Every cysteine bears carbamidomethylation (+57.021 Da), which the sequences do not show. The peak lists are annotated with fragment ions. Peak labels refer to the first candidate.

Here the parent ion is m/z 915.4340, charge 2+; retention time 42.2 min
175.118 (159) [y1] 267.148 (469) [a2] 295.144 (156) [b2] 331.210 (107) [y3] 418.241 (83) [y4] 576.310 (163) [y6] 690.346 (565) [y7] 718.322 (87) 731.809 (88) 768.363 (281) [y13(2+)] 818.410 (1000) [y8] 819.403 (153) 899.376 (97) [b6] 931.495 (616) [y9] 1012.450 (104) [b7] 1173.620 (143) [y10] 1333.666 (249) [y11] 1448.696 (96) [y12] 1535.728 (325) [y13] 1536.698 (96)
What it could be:
* FFSDCK(gg)IQNGTSGVR, probability 0.99
Precursor mass error: +0.4 ppm; Bonds covered: 11 of 14; Protein: Heterogeneous nuclear ribonucleoprotein H2 (Hnrnph2, P70333); Protein positions: 30-44; Species: Mus musculus; Neutral mass: 1828.853 Da

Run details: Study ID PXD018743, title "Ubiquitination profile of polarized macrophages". The sample derives from Mus musculus. The digestion used trypsin. The fragmentation method was HCD, and the measurements were made on Q Exactive.